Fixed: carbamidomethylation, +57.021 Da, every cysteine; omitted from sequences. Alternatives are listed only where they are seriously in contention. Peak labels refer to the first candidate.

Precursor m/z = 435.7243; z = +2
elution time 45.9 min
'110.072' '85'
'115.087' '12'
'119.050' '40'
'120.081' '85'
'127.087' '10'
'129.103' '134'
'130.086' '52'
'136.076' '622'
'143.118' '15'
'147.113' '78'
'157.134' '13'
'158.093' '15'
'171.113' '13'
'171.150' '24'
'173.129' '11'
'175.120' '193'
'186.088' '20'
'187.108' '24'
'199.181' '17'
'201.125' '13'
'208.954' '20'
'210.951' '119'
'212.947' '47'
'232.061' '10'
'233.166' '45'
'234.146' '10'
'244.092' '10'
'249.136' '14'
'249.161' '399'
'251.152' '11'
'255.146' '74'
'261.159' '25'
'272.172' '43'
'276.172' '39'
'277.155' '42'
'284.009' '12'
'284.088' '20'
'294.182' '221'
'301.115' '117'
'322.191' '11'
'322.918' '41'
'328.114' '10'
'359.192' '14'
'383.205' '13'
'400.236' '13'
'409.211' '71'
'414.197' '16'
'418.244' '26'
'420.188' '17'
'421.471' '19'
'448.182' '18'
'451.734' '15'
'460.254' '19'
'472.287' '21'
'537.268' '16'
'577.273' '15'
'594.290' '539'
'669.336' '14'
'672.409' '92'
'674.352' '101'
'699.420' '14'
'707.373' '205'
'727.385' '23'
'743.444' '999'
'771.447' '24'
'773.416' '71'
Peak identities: Imm-Y = 136.076 | y5 = 594.290 | a2 = 249.161 | y2 = 294.182 | y6 = 707.373 | y1-H2O = 129.103 | internal GQD = 301.115 | Imm-F = 120.081 | y1 = 147.113 | y3 = 409.211 | y1-NH3 = 130.086 | b2 = 277.155 | y2-H2O = 276.172 | internal GQ = 186.088 | internal GQDF = 448.182 | internal LGQD = 414.197 | y4 = 537.268 | internal LG-CO = 143.118 | internal GQ-CO = 158.093 | internal LG = 171.113 | internal QD = 244.092
Leading candidate: YLGQDFK - firm
Formula: C41H59N9O12
Monoisotopic mass: 869.4283 Da
Share of listed intensity explained: 53%
Cleavages seen: 6 of 6
Source protein: Calpain-8 (CAPN8, A6NHC0)
Residues: 27-33
Precursor neutral mass: 869.434 Da

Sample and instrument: Sample origin: Homo sapiens. The digesting enzyme was trypsin. The experiment used HCD for fragmentation.